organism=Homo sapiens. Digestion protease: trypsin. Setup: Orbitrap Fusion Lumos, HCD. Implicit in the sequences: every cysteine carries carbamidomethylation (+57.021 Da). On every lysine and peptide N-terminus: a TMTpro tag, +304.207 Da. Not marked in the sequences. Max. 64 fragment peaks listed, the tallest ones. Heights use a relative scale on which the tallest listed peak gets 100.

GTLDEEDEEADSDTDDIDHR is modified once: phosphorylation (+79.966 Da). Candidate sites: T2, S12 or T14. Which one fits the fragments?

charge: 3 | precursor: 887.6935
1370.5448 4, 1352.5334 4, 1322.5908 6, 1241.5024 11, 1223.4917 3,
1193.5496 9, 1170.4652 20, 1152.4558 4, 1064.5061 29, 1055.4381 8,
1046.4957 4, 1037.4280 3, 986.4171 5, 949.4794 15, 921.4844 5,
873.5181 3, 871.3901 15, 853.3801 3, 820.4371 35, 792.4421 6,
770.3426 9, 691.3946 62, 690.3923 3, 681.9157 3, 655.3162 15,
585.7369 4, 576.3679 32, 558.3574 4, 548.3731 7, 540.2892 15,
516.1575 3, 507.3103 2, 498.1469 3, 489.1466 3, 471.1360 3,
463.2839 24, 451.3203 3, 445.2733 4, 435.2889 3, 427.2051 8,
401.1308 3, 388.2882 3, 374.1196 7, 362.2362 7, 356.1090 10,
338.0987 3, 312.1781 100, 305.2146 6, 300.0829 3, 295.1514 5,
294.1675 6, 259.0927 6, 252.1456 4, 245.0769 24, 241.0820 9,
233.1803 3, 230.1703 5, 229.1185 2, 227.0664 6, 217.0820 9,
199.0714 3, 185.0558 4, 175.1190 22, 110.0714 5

GTLDEEDEEADS[+79.9663]DTDDIDHR, with S12 as the site. Compatible with y7 at 871.3901 and y8 at 986.4171: S12. Not compatible: T14. Looking at b3 at 576.3679, b4 at 691.3946 and b5 at 820.4371, the match is with S12, not with T2.

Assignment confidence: 0.99
Assignments:
  175.1190 y1
  312.1781 y2
  427.2051 y3
  540.2892 y4
  655.3162 y5
  770.3426 y6
  871.3901 y7
  986.4171 y8
  362.2362 b1
  463.2839 b2
  576.3679 b3
  691.3946 b4
  820.4371 b5
  949.4794 b6
  1064.5061 b7
  1193.5496 b8
  1322.5908 b9
  294.1675 y2-18
  295.1514 y2-17
  853.3801 y7-18
  1055.4381 y9-98
  1170.4652 y10-98
  585.7369 y10-98^2
  1241.5024 y11-98
  1370.5448 y12-98
  445.2733 b2-18
  558.3574 b3-18
  1046.4957 b7-18
  435.2889 a2
  548.3731 a3
  792.4421 a5
  921.4844 a6
  199.0714 internal DT-18
  217.0820 internal DT
  227.0664 internal DE-18
  229.1185 internal LD
  241.0820 internal EE-18
  245.0769 internal DE
  259.0927 internal EE
  356.1090 internal DEE-18
  374.1196 internal DEE
  489.1466 internal DEED
  110.0714 imm. H
  305.2146 whole tag